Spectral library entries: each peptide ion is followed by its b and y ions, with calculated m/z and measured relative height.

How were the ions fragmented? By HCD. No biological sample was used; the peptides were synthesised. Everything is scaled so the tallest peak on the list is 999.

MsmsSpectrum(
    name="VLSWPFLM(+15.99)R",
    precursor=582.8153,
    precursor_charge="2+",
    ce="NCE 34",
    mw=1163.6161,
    ms2=[(175.119, 74, "y1"), (213.160, 425, "b2"), (300.192, 191, "b3"), (322.154, 21, "y2"), (340.183, 298, "y5++"), (433.223, 42, "y6++"), (435.238, 64, "y3"), (582.307, 96, "y4"), (679.360, 999, "y5"), (865.439, 96, "y6"), (952.471, 340, "y7"), (1065.555, 21, "y8")]
)

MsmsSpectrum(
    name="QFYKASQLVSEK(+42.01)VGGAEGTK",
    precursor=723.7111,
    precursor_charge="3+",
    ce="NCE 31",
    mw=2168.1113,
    ms2=[(147.113, 170, "y1"), (276.134, 50, "b2"), (305.182, 200, "y3"), (434.225, 130, "y4"), (439.198, 40, "b3"), (444.743, 40, "y9++"), (505.262, 30, "y5"), (562.283, 180, "y6"), (619.305, 999, "y7"), (638.330, 30, "b5"), (718.373, 609, "y8"), (725.362, 30, "b6"), (853.420, 100, "b7"), (888.479, 300, "y9"), (947.499, 30, "y18++"), (966.504, 80, "b8"), (1017.521, 180, "y10"), (1065.573, 110, "b9"), (1104.553, 539, "y11"), (1203.622, 50, "y12"), (1281.647, 90, "b11")]
)

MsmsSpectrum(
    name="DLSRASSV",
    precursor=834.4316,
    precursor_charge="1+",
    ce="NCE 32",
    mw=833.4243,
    ms2=[(205.118, 20, "y2"), (229.118, 100, "b2"), (316.150, 60, "b3"), (472.251, 180, "b4"), (519.289, 20, "y5"), (543.289, 60, "b5"), (606.321, 60, "y6"), (630.321, 50, "b6"), (717.353, 110, "b7"), (719.405, 999, "y7")]
)

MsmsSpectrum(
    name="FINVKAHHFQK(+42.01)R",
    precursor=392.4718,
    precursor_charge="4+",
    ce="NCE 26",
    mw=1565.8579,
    ms2=[(175.119, 50, "y1"), (261.160, 60, "b2"), (298.828, 10, "y6+++"), (310.679, 50, "y4++"), (322.507, 30, "y7+++"), (345.224, 50, "y2"), (365.205, 10, "y8+++"), (375.203, 60, "b3"), (379.209, 320, "y5++"), (398.228, 70, "y9+++"), (436.242, 689, "y10+++"), (447.738, 200, "y6++"), (473.283, 170, "y3"), (473.937, 999, "y11+++"), (474.271, 749, "b4"), (483.257, 280, "y7++"), (547.304, 549, "y8++"), (547.798, 300, "b9++"), (596.839, 380, "y9++"), (620.352, 290, "y4"), (653.860, 400, "y10++"), (757.410, 120, "y5"), (894.469, 60, "y6"), (965.506, 30, "y7")]
)

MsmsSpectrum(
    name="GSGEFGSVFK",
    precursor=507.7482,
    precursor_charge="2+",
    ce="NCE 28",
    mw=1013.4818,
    ms2=[(145.061, 250, "b2"), (147.113, 110, "y1"), (202.082, 30, "b3"), (294.181, 220, "y2"), (331.125, 100, "b4"), (342.689, 60, "y6++"), (393.250, 50, "y3"), (478.193, 40, "b5"), (479.237, 40, "y9++"), (480.282, 80, "y4"), (537.303, 539, "y5"), (684.372, 999, "y6"), (813.414, 180, "y7"), (870.436, 679, "y8")]
)

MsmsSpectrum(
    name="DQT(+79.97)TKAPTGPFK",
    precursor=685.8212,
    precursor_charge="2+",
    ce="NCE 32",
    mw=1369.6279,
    ms2=[(147.113, 200, "y1"), (244.093, 340, "b2"), (294.181, 50, "y2"), (391.234, 150, "y3"), (423.248, 50, "y8++"), (425.107, 130, "b3"), (448.255, 230, "y4"), (473.771, 60, "y9++"), (526.154, 20, "b4"), (549.303, 80, "y5"), (564.278, 40, "y10++"), (646.356, 999, "y6"), (654.249, 30, "b5"), (717.393, 879, "y7"), (725.287, 90, "b6"), (845.488, 470, "y8"), (923.387, 20, "b8"), (946.536, 569, "y9"), (980.408, 60, "b9"), (1127.550, 40, "y10"), (1224.530, 20, "b11")]
)

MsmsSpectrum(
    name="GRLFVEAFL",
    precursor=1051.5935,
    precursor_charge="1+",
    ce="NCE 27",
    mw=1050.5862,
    ms2=[(214.130, 164, "b2"), (474.282, 98, "b4"), (573.351, 98, "b5"), (702.393, 999, "b6"), (773.430, 229, "b7"), (920.499, 344, "b8")]
)